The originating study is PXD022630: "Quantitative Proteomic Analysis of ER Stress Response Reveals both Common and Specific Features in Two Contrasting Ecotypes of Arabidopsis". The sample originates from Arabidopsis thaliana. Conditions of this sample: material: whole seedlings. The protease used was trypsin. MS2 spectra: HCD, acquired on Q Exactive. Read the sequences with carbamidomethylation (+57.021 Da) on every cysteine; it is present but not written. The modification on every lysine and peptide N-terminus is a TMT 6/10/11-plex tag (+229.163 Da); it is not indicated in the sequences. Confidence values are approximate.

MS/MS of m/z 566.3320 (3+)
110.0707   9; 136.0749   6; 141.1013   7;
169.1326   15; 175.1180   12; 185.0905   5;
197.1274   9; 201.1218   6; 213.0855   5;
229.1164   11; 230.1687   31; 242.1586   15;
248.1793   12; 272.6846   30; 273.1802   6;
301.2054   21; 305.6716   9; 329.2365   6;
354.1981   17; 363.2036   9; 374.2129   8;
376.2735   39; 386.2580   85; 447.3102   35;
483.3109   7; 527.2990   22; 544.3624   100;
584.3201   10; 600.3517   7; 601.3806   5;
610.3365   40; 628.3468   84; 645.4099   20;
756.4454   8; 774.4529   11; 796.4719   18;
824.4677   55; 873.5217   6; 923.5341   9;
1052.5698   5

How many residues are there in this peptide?
Its length is 12 residues.

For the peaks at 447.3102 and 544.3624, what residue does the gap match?
Taking the difference yields 97.0522, in agreement with proline (P), residue mass 97.0528.

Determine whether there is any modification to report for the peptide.
No modification to report.

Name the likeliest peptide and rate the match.
APETPVVETPAK (almost certain, 99%)

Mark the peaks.
PV-28 internal = 169.13 | PV internal = 197.13 | VE-28 internal = 201.12 | VE internal = 229.12 | cleaved tag = 230.17 | y3(2+) = 272.68 | b1 = 301.21 | y1 = 376.27 | y2 = 447.31 | b3 = 527.30 | y3 = 544.36 | a4 = 600.35 | b4-18 = 610.34 | b4 = 628.35 | y4 = 645.41 | y5-18 = 756.45 | y5 = 774.45 | a6 = 796.47 | b6 = 824.47 | y6 = 873.52 | b7 = 923.53 | b8 = 1052.57